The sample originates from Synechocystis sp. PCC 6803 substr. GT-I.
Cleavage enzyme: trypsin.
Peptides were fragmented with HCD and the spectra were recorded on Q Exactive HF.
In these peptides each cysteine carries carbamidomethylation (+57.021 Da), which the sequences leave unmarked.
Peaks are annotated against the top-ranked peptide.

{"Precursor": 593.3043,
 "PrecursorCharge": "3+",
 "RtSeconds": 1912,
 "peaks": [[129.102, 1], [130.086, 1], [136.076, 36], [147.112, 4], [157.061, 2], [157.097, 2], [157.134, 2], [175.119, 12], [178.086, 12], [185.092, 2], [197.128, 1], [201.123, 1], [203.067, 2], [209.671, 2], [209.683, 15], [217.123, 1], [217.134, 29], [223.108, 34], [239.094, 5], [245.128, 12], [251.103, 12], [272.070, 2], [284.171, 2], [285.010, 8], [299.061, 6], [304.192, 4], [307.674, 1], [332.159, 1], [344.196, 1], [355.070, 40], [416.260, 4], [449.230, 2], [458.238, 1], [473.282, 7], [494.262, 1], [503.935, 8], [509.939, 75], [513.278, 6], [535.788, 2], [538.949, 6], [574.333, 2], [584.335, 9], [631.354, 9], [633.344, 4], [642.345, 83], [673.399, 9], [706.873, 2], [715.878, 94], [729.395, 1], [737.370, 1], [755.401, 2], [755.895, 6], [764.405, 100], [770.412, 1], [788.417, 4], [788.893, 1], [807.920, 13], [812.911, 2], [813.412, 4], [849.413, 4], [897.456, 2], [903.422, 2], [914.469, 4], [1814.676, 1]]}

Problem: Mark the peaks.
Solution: 175.119 [y1 +R] | 416.260 [y4 +GAL] | 473.282 [y5 +G] | 574.333 [y6 +T] | 631.354 [y7 +G] | 914.469 [y10 +GPE] | 535.788 [y11^2+ +R] | 642.345 [y13^2+ +VN] | 715.878 [y14^2+ +F] | 764.405 [y15^2+ +P] | 509.939 [y15^3+] | 807.920 [y16^2+ +S] | 538.949 [y16^3+] | 251.103 [b2 +YS] | 633.344 [y13-18^2+] | 706.873 [y14-18^2+] | 755.401 [y15-18^2+] | 755.895 [y15-17^2+] | 223.108 [a2] | 157.097 [int SP-28] | 185.092 [int SP] | 217.134 [int PF-28] | 245.128 [int PF] | 332.159 [int SPF] | 344.196 [int PFV] | 458.238 [int PFVN] | 136.076 [immonium Y]

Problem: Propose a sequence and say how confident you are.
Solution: YSPFVNRGPEGTGGALR - very high, 99%